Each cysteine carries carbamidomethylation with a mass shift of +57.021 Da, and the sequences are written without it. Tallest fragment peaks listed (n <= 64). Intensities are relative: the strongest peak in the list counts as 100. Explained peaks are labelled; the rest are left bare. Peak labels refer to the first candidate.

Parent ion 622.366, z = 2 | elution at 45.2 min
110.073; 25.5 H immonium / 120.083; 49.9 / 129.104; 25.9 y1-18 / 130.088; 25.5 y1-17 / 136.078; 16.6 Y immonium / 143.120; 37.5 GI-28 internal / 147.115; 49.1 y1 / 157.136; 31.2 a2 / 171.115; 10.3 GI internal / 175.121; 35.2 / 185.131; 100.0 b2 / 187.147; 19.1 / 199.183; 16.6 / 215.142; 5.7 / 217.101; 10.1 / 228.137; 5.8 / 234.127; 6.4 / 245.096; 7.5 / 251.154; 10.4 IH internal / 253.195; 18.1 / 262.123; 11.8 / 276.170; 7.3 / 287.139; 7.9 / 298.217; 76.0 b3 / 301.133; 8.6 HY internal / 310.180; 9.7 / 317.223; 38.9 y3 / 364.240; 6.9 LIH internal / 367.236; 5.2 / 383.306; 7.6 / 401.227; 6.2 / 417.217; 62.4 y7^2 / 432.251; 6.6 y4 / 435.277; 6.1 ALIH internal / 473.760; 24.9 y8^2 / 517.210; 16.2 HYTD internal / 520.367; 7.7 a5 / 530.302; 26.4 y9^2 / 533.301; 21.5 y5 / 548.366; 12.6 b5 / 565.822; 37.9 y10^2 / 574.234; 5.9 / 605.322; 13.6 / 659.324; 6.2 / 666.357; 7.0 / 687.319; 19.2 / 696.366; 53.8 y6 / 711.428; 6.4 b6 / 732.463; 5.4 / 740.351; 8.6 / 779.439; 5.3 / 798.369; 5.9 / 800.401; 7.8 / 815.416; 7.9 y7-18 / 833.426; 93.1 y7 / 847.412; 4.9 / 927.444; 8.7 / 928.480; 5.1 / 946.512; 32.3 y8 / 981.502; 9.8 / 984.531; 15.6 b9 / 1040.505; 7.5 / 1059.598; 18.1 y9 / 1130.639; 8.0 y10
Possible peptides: {"IALIHYTDGIK": "very high, 99%"}
Modified residues: none | Cleavages seen: 10 of 10 | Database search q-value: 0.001 | Specificity: one end was not made by the enzyme | Order not shown by the fragments: none

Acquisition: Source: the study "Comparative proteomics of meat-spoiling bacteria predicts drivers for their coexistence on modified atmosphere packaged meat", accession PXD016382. Conditions of this sample: material: bacterial cells; medium: meat simulation medium; time: exponential growth phase. Proteins were subjected to digestion with trypsin. Spectra were recorded on Q Exactive HF-X using HCD fragmentation.